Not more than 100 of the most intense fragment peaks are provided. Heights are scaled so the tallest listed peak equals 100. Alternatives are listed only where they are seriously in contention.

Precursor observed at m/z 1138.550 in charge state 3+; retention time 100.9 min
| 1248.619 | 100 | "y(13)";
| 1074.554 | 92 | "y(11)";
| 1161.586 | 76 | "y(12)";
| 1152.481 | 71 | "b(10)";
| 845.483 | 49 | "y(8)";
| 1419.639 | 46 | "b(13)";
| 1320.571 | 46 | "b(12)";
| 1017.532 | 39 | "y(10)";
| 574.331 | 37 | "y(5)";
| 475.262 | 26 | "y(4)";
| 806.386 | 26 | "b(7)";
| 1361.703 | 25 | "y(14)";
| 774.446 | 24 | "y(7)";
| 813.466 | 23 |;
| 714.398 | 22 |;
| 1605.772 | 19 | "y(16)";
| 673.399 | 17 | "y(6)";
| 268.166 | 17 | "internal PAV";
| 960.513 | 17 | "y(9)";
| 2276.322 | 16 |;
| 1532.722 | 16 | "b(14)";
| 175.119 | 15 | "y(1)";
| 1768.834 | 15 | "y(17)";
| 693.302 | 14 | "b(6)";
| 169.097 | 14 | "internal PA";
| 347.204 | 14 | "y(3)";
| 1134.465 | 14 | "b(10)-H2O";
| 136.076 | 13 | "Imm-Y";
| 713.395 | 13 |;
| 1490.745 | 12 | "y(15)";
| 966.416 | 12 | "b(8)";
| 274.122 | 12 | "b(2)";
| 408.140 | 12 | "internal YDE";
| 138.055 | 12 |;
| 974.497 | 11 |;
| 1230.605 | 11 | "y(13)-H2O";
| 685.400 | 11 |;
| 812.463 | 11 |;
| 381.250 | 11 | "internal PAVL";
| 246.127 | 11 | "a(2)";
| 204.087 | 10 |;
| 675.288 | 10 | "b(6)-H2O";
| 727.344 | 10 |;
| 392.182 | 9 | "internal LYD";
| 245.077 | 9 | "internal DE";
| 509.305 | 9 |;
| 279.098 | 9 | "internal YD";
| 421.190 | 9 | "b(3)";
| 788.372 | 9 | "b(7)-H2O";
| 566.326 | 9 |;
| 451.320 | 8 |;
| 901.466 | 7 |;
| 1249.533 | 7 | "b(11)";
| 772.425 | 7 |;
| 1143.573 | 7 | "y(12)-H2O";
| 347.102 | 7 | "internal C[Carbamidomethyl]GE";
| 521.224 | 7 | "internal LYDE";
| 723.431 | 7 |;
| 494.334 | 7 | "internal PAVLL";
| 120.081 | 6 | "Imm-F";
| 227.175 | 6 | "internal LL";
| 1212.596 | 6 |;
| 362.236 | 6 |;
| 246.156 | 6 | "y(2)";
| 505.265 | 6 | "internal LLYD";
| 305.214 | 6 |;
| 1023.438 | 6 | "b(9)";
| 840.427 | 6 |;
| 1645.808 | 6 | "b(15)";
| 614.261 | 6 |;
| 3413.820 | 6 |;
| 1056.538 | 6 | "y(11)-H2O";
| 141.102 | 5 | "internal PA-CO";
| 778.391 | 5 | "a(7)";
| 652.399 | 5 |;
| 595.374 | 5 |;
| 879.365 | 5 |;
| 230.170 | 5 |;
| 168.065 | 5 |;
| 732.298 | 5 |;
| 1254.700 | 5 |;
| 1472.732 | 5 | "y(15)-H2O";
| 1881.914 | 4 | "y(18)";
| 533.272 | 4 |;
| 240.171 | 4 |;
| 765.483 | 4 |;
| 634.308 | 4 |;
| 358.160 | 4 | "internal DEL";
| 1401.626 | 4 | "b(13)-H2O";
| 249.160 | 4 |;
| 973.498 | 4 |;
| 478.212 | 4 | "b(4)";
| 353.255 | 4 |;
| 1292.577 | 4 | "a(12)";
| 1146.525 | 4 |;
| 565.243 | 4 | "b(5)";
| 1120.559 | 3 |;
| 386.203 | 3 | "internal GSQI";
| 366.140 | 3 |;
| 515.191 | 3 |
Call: C[Carbamidomethyl]LFGSQIC[Carbamidomethyl]GEPAVLLYDELSSGGDATVVQTAR
Certainty: 99%
PTMs: carbamidomethylation on C1 and carbamidomethylation on C8; Formula: C146H233N39O51S2; Intensity explained: 79%; Bond coverage: 30 of 31; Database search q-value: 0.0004; Protein match: Sortilin-related receptor (Sorl1, P0DSP1); Protein's organism: Rattus norvegicus; Measured neutral mass: 3412.628 Da

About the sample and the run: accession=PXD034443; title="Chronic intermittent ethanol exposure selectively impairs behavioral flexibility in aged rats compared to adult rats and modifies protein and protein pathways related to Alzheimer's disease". Sample origin: Rattus norvegicus. Sample details: material: hippocampus; time: young adult (8 weeks old at start); tmt mix: ethanol gavage and water gavage rats; fraction: 16. Peptides were produced with trypsin as the protease. What were the spectra measured on? Q Exactive HF.